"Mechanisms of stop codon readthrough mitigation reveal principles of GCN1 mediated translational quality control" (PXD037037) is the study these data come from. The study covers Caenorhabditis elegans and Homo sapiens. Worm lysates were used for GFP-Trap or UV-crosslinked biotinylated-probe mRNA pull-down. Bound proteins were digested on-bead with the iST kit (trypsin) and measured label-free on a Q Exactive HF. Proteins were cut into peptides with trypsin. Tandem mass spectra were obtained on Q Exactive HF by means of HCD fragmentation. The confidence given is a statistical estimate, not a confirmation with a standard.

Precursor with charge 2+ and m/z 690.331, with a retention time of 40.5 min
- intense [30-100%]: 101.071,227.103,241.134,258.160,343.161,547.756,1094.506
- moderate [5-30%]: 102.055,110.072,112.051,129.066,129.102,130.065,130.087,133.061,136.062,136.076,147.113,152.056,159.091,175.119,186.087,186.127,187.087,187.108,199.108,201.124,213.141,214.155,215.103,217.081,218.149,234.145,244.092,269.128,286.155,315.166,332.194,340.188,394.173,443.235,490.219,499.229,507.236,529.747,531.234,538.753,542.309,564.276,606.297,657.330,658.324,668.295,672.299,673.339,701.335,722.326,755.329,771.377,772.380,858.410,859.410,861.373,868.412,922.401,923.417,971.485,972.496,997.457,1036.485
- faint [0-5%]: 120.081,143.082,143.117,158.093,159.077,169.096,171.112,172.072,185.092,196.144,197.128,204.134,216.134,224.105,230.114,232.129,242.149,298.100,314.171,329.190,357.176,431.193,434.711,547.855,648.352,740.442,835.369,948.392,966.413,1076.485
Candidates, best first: {"WVPEISHHC(cam)SK": "99%"}
Modified residues: carbamidomethylation on C9; Intensity explained: 44%; Bond coverage: 9 of 10; From protein: Cell division control protein 42 homolog (cdc-42, Q05062); Taxon: Caenorhabditis elegans; Neutral mass: 1378.647 Da
Marked peaks: {"y9(2+)": 547.756, "a2": 258.160, "y9": 1094.506, "y6": 755.329, "y1-18": 129.102, "y1": 147.113, "y7": 868.412, "y4": 531.234, "imm H": 110.072, "y3": 394.173, "y5": 668.295, "int(PEISHH)": 701.335, "y1-17": 130.087, "b2": 286.155, "y9-18(2+)": 538.753, "imm W": 159.091, "int(PEI)": 340.188, "y8": 997.457, "y2": 234.145, "y8-18(2+)": 490.219, "int(PEISH)": 564.276, "imm E": 102.055, "y8(2+)": 499.229, "y9-18": 1076.485, "y7(2+)": 434.711, "y2-18": 216.134}